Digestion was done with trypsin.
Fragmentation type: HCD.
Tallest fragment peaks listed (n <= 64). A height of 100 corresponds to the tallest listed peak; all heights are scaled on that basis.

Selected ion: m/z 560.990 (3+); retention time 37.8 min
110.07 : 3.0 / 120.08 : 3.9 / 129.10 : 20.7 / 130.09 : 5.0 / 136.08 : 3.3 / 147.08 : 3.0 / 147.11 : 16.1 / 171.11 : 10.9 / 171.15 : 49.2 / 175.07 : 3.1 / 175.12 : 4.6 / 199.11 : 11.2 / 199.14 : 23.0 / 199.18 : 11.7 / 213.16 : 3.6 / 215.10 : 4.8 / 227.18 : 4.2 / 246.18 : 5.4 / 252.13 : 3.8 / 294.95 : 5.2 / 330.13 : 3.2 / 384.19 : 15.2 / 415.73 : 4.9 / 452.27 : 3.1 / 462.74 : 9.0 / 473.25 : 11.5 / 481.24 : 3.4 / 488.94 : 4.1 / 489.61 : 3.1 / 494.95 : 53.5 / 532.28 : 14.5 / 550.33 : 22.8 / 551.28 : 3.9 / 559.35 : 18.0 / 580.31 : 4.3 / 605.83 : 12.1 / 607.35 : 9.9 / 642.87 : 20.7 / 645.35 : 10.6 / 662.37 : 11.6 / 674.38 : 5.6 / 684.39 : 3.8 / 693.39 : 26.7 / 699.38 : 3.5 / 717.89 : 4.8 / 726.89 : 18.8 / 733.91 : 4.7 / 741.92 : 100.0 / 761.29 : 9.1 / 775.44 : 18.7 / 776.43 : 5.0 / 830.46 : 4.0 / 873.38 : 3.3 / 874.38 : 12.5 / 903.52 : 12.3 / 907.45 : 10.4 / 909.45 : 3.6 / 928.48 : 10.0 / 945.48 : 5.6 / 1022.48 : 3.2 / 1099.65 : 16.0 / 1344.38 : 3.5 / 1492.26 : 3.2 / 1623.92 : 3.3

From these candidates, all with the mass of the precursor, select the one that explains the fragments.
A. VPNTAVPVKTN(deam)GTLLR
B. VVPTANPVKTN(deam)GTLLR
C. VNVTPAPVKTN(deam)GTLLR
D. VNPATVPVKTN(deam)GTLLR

VVPTANPVKTN(deam)GTLLR, candidate B. Matched ions (b and y): 8 for A, 13 for B, 8 for C and 8 for D.

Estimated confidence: highly likely
Fragment ions: y14++ 741.92 | y14+++ 494.95 | a2 171.15 | y13++ 693.39 | b2 199.14 | y10++ 550.33 | y12++ 642.87 | y7 775.44 | y5 559.35 | y10 1099.65 | PTAN internal 384.19 | y8 903.52 | LL-CO internal 199.18 | PT internal 199.11 | PT-CO internal 171.11 | y11++ 607.35 | y6 674.38 | y1 175.12 | PTANPV internal 580.31 | LL internal 227.18 | y13-H2O++ 684.39 | PTANP internal 481.24 | y8++ 452.27